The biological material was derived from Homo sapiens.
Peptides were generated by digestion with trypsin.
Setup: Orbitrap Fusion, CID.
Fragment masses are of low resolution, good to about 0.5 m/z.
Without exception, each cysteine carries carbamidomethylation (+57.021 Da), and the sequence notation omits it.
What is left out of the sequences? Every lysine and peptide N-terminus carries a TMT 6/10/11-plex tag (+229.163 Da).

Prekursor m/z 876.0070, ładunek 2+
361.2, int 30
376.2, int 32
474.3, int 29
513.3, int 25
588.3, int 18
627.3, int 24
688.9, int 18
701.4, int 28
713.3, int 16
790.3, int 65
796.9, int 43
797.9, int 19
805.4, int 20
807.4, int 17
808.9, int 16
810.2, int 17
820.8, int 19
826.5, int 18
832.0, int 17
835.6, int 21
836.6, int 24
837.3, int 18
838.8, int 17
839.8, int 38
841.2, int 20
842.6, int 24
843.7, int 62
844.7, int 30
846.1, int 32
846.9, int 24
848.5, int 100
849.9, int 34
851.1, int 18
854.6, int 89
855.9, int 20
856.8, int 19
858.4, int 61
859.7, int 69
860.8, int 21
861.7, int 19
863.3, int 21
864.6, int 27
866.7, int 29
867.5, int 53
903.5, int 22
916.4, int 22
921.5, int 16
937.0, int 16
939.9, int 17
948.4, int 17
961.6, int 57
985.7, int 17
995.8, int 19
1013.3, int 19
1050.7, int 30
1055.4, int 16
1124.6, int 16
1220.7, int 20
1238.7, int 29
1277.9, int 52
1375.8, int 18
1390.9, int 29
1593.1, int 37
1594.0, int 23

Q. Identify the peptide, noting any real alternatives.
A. MIGGLFIYNHK
Probability: 99%

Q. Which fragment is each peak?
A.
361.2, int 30 b_1
376.2, int 32 y_1
474.3, int 29 b_2
513.3, int 25 y_2 or b_3-18
588.3, int 18 b_4
627.3, int 24 y_3
688.9, int 18 unknown
701.4, int 28 b_5
713.3, int 16 unknown
790.3, int 65 y_4
796.9, int 43 unknown
797.9, int 19 unknown
805.4, int 20 unknown
807.4, int 17 unknown
808.9, int 16 unknown
810.2, int 17 unknown
820.8, int 19 unknown
826.5, int 18 unknown
832.0, int 17 unknown
835.6, int 21 unknown
836.6, int 24 unknown
837.3, int 18 unknown
838.8, int 17 unknown
839.8, int 38 unknown
841.2, int 20 unknown
842.6, int 24 unknown
843.7, int 62 unknown
844.7, int 30 unknown
846.1, int 32 unknown
846.9, int 24 unknown
848.5, int 100 b_6
849.9, int 34 unknown
851.1, int 18 unknown
854.6, int 89 unknown
855.9, int 20 unknown
856.8, int 19 unknown
858.4, int 61 unknown
859.7, int 69 unknown
860.8, int 21 unknown
861.7, int 19 unknown
863.3, int 21 unknown
864.6, int 27 unknown
866.7, int 29 unknown
867.5, int 53 parent-18^2+
903.5, int 22 y_5
916.4, int 22 unknown
921.5, int 16 unknown
937.0, int 16 unknown
939.9, int 17 unknown
948.4, int 17 unknown
961.6, int 57 b_7
985.7, int 17 unknown
995.8, int 19 unknown
1013.3, int 19 unknown
1050.7, int 30 y_6
1055.4, int 16 unknown
1124.6, int 16 b_8
1220.7, int 20 y_8
1238.7, int 29 b_9
1277.9, int 52 y_9
1375.8, int 18 b_10
1390.9, int 29 y_10
1593.1, int 37 unknown
1594.0, int 23 unknown